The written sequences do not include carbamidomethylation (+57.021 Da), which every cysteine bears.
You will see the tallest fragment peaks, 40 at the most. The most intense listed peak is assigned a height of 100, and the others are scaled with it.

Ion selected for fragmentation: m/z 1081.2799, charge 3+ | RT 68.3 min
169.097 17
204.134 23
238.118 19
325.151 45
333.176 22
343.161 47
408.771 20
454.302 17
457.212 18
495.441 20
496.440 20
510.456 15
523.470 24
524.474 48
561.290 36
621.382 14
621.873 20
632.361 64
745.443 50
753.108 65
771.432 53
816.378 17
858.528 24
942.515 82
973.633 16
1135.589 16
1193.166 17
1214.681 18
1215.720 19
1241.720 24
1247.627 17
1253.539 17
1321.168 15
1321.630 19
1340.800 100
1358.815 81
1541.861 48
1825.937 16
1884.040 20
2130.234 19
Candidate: VAIGIIVGHIQASVPASSPVMEQVLLSLVEGK (confidence 0.90)
Modified residues: none
Monoisotopic mass: 3240.8156 Da
Cleavages seen: 8 of 31
Protein match: NCK-interacting protein with SH3 domain (NCKIPSD, Q9NZQ3)
Residues: 333-364
Measured neutral mass: 3240.818 Da
Explained peaks:
m/z 169.10: internal PA
m/z 204.13: y2
m/z 333.18: y3
m/z 343.16: internal PASS
m/z 454.30: b5
m/z 457.21: internal PVME
m/z 632.36: y6
m/z 745.44: y7
m/z 771.43: y14^2
m/z 858.53: y8
m/z 942.52: y18^2
m/z 1340.80: b14-H2O
m/z 1358.82: b14
m/z 1541.86: y14

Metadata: Derived from Homo sapiens. Cleavage enzyme: trypsin. The peptide ions were fragmented by HCD.